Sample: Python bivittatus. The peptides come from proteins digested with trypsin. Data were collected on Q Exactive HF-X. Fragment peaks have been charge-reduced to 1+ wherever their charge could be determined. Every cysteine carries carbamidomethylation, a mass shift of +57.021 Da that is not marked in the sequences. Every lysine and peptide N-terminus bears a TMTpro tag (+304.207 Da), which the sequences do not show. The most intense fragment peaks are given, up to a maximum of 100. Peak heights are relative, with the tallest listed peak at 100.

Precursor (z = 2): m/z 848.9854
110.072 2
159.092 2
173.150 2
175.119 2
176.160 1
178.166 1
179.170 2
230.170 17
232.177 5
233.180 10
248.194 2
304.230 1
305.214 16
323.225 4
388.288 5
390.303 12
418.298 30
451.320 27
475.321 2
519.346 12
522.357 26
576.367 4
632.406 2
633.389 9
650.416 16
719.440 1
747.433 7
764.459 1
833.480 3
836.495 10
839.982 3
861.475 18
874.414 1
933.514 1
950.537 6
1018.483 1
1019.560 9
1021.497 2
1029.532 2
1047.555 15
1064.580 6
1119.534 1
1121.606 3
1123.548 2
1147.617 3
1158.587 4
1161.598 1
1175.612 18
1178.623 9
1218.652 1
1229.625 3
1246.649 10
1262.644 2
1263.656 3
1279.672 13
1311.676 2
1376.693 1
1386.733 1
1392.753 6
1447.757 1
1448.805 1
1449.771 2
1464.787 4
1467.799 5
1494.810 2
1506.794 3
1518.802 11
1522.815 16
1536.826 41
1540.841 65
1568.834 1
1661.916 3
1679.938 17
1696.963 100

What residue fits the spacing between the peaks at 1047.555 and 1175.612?
Subtraction gives 128.057, which matches the residue mass of glutamine (Q) (128.059).

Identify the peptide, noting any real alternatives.
LTGGNNWQAK
Assignment confidence: 99%

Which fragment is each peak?
451.320: y1+
522.357: y2+
650.416: y3+
836.495: y4+
950.537: y5+
1064.580: y6+
1121.606: y7+
1178.623: y8+
1279.672: y9+
418.298: b1+
519.346: b2+
576.367: b3+
633.389: b4+
747.433: b5+
861.475: b6+
1047.555: b7+
1175.612: b8+
1246.649: b9+
632.406: y3-H2O+
933.514: y5-NH3+
1161.598: y8-NH3+
1262.644: y9-NH3+
1158.587: b8-NH3+
1229.625: b9-NH3+
390.303: a1+
719.440: a5+
833.480: a6+
1019.560: a7+
1147.617: a8+
1218.652: a9+
839.982: precursor-H2O++
1696.963: precursor+
159.092: imm W
305.214: whole tag

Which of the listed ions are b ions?
b1, b2, b3, b4, b5, b6, b7, b8 and b9.